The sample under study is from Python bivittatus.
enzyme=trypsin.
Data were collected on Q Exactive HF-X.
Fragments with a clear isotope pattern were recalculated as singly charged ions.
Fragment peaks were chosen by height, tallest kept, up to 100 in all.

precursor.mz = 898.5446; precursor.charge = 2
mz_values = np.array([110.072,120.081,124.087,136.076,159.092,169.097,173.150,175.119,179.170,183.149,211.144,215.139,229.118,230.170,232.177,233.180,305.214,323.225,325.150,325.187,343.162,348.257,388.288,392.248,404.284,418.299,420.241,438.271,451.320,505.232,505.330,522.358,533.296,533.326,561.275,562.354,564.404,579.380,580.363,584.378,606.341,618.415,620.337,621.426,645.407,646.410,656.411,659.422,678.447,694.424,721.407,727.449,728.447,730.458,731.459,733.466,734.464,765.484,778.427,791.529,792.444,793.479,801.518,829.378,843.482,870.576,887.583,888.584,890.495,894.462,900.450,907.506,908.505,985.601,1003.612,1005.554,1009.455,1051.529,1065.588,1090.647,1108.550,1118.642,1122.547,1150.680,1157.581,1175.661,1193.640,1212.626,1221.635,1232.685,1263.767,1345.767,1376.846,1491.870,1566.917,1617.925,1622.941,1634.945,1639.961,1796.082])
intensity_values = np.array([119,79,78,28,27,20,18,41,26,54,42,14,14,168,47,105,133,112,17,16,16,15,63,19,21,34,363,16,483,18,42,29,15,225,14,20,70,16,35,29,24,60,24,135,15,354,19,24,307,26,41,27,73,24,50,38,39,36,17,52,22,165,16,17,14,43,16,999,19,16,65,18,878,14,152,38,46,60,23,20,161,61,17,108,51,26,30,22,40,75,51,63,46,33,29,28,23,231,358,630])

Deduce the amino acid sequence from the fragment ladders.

The precursor has m/z 898.5446 and charge 2+, which gives a neutral mass of 1795.075 Da.

Series: y; read from: C-terminus; start: water plus a proton (19.018):
y1 451.320: +432.302 = K(+304.21)
y2 564.404: +113.084 = L/I
y3 621.426: +57.022 = G
y4 678.447: +57.021 = G
y5 791.529: +113.082 = L/I
y6 888.584: +97.055 = P
y7 1003.612: +115.028 = D
y8 1150.680: +147.068 = F
y9 1263.767: +113.087 = L/I
y10 1376.846: +113.079 = L/I
What is left from the last y ion to MH+: 419.24 = D with the terminal +304.21

b series from the N-terminal end, starting value H+ (1.007):
b1 420.241: +419.234 = D with the terminal +304.21
b2 533.326: +113.085 = L/I
b3 646.410: +113.084 = L/I
b4 793.479: +147.069 = F
b5 908.505: +115.026 = D
b6 1005.554: +97.049 = P
b7 1118.642: +113.088 = L/I
b8 1175.661: +57.019 = G
b9 1232.685: +57.024 = G
b10 1345.767: +113.082 = L/I
Remaining mass between the last b ion and MH+ - H2O: 432.30 = K(+304.21)

This spectrum was matched to (+304.21)-DLLFDPLGGIK(+304.21), which has a computed mass of 1795.074 Da. The ladders do not distinguish L from I.

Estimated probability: 99%
Explained peaks:
imm. F 120.08
int(PL-CO) 183.15
int(PL) 211.14
whole tag 305.21
int(PLGG) 325.19
a1 392.25
b1 420.24
int(PLGGI) 438.27
y1 451.32
a2 505.33
b2 533.33
y2 564.40
a3 618.42
y3 621.43
b3 646.41
y4 678.45
a4 765.48
y5 791.53
b4 793.48
y6 888.58
b5-H2O 890.50
b5 908.51
y7-H2O 985.60
y7 1003.61
b6 1005.55
a7 1090.65
b7 1118.64
y8 1150.68
b8 1175.66
b9 1232.69
y9 1263.77
b10 1345.77
y10 1376.85
precursor 1796.08